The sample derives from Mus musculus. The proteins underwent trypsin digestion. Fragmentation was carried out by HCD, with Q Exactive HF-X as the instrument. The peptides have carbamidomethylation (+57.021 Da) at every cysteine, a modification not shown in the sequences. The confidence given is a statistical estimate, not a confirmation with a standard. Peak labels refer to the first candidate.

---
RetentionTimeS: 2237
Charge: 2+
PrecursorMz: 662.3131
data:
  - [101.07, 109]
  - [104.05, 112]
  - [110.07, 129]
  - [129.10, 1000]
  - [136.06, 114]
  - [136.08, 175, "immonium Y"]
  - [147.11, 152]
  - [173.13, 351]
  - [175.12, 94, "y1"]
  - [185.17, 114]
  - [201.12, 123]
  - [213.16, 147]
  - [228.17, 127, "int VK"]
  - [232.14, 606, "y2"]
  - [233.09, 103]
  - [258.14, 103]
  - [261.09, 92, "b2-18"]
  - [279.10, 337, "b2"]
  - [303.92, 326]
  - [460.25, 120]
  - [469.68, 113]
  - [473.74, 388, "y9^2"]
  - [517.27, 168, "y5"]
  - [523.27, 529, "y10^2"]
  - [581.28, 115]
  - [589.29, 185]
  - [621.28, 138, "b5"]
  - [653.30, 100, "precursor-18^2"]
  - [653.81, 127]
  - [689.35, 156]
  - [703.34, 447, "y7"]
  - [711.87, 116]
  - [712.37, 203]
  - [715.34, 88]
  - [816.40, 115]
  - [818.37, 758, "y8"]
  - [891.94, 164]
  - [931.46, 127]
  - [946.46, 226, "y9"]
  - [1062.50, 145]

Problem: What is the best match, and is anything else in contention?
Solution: {"YDVKDGEAVDGR": 0.99}